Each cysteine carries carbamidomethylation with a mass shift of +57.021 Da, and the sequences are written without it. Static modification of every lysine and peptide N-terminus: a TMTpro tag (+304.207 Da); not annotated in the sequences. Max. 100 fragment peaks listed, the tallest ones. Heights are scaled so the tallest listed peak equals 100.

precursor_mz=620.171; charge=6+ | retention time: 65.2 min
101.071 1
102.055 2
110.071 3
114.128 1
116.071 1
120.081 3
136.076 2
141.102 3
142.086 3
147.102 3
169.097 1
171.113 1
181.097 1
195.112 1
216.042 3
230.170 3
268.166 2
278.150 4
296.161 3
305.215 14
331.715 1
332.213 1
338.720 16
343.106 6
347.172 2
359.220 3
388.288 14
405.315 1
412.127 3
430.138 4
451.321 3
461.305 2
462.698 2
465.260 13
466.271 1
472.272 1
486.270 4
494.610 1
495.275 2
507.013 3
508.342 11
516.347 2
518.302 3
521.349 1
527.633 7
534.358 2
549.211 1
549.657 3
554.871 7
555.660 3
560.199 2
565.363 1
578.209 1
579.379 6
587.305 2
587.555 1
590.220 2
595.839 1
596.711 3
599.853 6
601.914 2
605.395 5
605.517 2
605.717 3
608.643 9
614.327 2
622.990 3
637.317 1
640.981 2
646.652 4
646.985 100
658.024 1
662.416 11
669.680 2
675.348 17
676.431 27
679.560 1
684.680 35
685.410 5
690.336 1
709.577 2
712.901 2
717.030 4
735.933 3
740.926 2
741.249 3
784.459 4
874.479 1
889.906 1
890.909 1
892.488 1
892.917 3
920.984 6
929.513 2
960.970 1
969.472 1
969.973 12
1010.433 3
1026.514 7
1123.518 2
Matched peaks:
101.071,immonium Q
102.055,immonium E
136.076,immonium Y
141.102,int. PA-CO
169.097,int. PA
195.112,int. PP
216.042,immonium Y(ph)
278.150,int. PPT-H2O
296.161,int. PPT
305.215,tag ion
338.720,y4++
343.106,int. VY[+79.9663]
359.220,b4++
451.321,y1
465.260,b6++
494.610,b11+++
508.342,y2
516.347,int. TK-H2O
527.633,b12+++
534.358,int. TK
554.871,y5++
555.660,y10+++
579.379,y3
599.853,b8++
605.395,y6++
608.643,b13+++
646.985,b14+++
676.431,y4
684.680,b15+++
685.410,y7++
712.901,b10++
717.030,b16+++
735.933,y8++
741.249,int. PEGVY[+79.9663]D
784.459,y9++
892.488,int. PTCTK
929.513,b6
960.970,b14-H2O++
969.973,b14++
1026.514,b15++
Sequence: QAGRPDLRPEGVY[+79.9663]DIPPTCTKPAGK
Est. probability: 99%
Mods: phosphorylation on Y13 | Formula: C142[13C]21H267N38[15N]6O49PS | Theoretical neutral mass: 3714.9739 Da | Matched intensity: 68% | Cleavages seen: 18 of 24 | Species: Homo sapiens | Measured neutral mass: 3714.982 Da | Residues whose order the peaks leave open: Q1-R4, P5-D6, L7-R8, P9-E10

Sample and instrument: The sample originates from Homo sapiens. Sample details: material: pancreatic cancer cells. Digest: trypsin. The spectra come from Orbitrap Exploris 480, and fragmentation was by HCD.